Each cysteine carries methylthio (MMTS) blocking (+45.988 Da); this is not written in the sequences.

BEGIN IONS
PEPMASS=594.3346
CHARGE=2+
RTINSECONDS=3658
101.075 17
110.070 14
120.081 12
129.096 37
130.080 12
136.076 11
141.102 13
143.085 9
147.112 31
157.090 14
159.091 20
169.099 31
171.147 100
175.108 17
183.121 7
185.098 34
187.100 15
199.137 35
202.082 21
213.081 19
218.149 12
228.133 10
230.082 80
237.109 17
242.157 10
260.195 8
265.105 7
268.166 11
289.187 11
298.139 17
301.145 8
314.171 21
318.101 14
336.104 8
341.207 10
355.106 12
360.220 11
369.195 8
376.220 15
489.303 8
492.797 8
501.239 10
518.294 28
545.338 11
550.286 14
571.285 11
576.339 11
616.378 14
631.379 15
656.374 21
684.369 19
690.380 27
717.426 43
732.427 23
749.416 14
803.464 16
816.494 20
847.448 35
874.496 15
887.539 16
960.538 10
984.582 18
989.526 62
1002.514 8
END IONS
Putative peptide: VVDALNSIQTK
Probability: 99%
Chemical formula: C51H90N14O18; Monoisotopic mass: 1186.6558 Da; Precursor mass error: -0.9 ppm; Bonds covered: 8 of 10; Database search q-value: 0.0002; From protein: Carbonic anhydrase 2 (CA2, P07630); Location: 159-169; Species: Gallus gallus; Neutral mass: 1186.655 Da; Stretches of unproven order: Q9-T10
Annotated peaks:
* 147.112 = y1 +K
* 376.220 = y3 +QT
* 489.303 = y4 +I
* 576.339 = y5 +S
* 690.380 = y6 +N
* 803.464 = y7 +L
* 874.496 = y8 +A
* 989.526 = y9 +D
* 314.171 = b3 +VVD
* 171.147 = a2

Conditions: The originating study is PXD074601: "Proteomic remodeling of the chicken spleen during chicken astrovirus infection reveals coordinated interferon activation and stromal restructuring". Source species: Gallus gallus. Recorded for this sample: strain: specific-pathogen-free White Leghorn; material: spleen; time: 4 days post-infection. Peptides were generated by digestion with trypsin. Mass spectrometer used: Q Exactive.